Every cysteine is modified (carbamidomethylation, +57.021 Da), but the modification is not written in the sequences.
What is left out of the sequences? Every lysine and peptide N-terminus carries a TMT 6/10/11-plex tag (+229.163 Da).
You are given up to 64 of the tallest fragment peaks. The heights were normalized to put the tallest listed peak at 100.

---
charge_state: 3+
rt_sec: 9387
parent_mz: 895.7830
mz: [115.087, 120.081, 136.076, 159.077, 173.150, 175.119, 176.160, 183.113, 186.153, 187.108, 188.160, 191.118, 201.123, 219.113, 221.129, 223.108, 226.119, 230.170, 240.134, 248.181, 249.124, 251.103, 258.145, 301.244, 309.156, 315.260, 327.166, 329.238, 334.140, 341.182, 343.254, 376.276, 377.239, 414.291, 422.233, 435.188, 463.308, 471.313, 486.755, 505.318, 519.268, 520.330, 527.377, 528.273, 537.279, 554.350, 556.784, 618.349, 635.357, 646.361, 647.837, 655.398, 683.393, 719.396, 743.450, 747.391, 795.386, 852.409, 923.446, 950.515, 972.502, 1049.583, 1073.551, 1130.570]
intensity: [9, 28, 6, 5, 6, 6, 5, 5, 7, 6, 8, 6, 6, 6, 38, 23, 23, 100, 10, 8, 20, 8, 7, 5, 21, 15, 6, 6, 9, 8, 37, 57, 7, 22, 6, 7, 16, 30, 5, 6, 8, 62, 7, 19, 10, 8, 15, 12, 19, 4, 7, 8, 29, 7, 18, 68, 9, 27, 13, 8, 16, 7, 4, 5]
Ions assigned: y1+ (376.276), y2+ (463.308), y3+ (520.330), y4+ (635.357), y5+ (795.386), y6+ (852.409), y7+ (923.446), b1+ (343.254), b2+ (471.313), b3+ (618.349), b4+ (747.391), b6+ (972.502), b7+ (1073.551), b8+ (1130.570), b3-CH4SO+ (554.350), b4-CH4SO+ (683.393), a1+ (315.260), a4+ (719.396), int. TG (159.077), int. VT-H2O (183.113), int. FA-CO (191.118), int. VT (201.123), int. FA (219.113), int. TF-CO (221.129), int. PQ (226.119), int. TGV-H2O (240.134), int. TF (249.124), int. TGV (258.145), int. PQT-H2O (309.156), int. PQT (327.166), int. FAD (334.140), int. TFAD (435.188), F immonium (120.081), tag ion (230.170)
Candidates, best first:
1. IQM[Oxidation]EPQTGVTFADVAGCDGSK - 99%
PTMs: oxidation on M3 | Mass error: +3.0 ppm | Intensity explained: 73% | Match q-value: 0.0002 | Measured neutral mass: 2684.327 Da | Stretches of unproven order: P5-Q6, V9-V14
Probably co-isolated: LAITDVGPYQEK, 2+, precursor 896.52. Ions: b2+ (414.291), y2+ (505.318), b3+ (527.377), b5+ (743.450), y6+ (950.515), y7+ (1049.583)

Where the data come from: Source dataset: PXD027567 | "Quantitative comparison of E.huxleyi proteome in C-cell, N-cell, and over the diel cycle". Organism(s): Emiliania huxleyi. The digestion used trypsin. Spectra from Q Exactive HF, fragmentation method HCD.